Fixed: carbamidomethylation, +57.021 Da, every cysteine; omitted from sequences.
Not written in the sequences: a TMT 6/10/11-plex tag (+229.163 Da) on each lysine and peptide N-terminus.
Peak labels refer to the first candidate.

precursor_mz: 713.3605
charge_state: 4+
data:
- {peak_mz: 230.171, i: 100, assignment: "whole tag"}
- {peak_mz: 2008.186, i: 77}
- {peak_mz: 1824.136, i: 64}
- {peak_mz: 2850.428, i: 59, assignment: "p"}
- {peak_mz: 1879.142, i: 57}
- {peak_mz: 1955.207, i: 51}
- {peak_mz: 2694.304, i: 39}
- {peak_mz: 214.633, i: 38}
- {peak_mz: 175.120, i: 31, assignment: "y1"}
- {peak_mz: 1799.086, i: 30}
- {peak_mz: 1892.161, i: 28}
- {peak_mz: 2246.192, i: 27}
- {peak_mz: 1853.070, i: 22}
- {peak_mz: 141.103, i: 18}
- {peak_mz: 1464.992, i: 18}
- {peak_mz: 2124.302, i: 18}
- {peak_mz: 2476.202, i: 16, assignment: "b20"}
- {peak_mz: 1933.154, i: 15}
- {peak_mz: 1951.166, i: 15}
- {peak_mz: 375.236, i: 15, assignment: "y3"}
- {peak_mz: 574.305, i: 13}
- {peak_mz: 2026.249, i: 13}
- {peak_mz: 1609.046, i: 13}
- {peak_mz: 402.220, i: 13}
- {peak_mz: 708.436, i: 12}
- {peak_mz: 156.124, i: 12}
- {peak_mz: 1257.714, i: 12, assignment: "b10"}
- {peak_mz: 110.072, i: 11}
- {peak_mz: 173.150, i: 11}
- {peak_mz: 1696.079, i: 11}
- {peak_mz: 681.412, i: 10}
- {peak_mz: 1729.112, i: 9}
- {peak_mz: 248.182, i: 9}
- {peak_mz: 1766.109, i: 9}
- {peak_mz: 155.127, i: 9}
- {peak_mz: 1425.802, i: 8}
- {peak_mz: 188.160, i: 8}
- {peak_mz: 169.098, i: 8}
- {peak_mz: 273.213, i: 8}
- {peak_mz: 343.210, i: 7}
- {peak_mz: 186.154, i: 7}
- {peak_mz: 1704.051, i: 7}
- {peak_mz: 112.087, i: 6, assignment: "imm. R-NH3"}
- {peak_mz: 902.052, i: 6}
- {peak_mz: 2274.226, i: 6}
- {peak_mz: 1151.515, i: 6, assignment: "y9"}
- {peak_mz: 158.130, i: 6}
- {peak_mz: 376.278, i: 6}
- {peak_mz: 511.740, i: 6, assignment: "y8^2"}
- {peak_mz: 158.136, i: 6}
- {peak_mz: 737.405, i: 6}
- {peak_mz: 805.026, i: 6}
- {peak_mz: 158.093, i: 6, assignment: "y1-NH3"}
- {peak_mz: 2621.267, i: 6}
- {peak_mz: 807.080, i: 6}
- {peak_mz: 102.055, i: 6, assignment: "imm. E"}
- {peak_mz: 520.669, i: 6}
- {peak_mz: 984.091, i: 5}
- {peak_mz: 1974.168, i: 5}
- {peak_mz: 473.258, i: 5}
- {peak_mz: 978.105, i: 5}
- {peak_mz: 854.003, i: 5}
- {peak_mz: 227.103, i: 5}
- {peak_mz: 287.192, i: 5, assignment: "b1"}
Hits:
  GGAGAGGGWKLAEEESCREDVTR (high)
Modified residues: only the fixed ones
Formula: C113[13C]8H194N34[15N]2O41S
Mass error: -0.1 ppm
Backbone bonds with an ion: 6 of 22
Protein: Golgi apparatus protein 1 (GLG1, Q92896)
Position in protein: 102-124
Organism: Homo sapiens

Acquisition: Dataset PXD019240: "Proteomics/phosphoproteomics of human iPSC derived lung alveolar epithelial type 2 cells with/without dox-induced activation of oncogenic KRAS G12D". The sample analysed here came from Homo sapiens. Sample conditions: strain: iPSC line with NKX2-1 GFP and SFTPC tdTomato reporters; material: iPSC-derived alveolar epithelial type 2 cells; genotype: doxycycline-inducible KRAS G12D in AAVS1; extract: whole proteome; tmt mix: doxycycline vs vehicle. Digest: trypsin. The data come from Q Exactive HF-X. Charge deconvolution was applied to those fragments whose charge was readable.